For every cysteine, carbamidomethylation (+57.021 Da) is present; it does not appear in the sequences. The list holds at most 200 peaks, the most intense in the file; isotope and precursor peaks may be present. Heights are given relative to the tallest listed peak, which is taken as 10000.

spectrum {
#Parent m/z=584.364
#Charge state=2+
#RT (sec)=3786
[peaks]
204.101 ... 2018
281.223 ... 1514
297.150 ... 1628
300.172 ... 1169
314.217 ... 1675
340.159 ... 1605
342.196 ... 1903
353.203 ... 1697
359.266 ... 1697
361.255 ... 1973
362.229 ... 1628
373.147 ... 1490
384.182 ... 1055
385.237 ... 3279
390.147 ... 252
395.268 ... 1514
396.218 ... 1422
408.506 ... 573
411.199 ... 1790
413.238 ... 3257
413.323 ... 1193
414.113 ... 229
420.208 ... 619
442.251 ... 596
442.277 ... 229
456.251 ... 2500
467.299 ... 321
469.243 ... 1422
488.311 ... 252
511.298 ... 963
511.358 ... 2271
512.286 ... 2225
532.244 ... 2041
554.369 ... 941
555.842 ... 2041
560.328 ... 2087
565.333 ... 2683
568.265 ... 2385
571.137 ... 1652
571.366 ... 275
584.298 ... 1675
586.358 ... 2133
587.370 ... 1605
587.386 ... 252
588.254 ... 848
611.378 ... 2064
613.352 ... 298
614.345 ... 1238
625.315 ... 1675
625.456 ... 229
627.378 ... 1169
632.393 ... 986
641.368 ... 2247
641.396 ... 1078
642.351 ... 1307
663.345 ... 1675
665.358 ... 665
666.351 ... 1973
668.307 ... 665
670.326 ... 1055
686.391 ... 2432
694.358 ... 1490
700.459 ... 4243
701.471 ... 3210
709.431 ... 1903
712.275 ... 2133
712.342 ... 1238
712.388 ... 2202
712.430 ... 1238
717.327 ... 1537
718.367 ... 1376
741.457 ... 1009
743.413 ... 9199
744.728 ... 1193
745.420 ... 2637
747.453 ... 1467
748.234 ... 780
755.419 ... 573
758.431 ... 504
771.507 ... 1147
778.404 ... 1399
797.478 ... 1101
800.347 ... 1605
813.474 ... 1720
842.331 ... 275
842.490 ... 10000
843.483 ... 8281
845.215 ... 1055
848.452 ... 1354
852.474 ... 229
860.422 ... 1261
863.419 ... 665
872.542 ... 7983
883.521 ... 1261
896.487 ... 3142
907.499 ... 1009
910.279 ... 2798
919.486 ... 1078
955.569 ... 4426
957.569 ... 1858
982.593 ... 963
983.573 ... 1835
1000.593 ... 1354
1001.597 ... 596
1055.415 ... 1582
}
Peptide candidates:
- VLIVGGGVVAAGR: fairly confident
Mods: none
Theoretical neutral mass: 1166.7135 Da
Intensity explained: 17%
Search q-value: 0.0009
Protein match: Siroheme biosynthesis protein met8 (met8, O14172)
Location: 25-37
Observed mass: 1166.713 Da
Marked peaks: y10-17^2 = 413.238, y5-17 = 456.251, y8 = 686.391, y9 = 743.413, y10 = 842.490, y11 = 955.569

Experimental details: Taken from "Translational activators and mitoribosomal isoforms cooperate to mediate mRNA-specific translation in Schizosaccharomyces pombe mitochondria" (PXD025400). Sample organism: Schizosaccharomyces pombe 927. Sample conditions: material: mitochondria; extract: anti-cMyc immunoprecipitate. Proteolysis was carried out with trypsin. Data acquired on timsTOF Pro.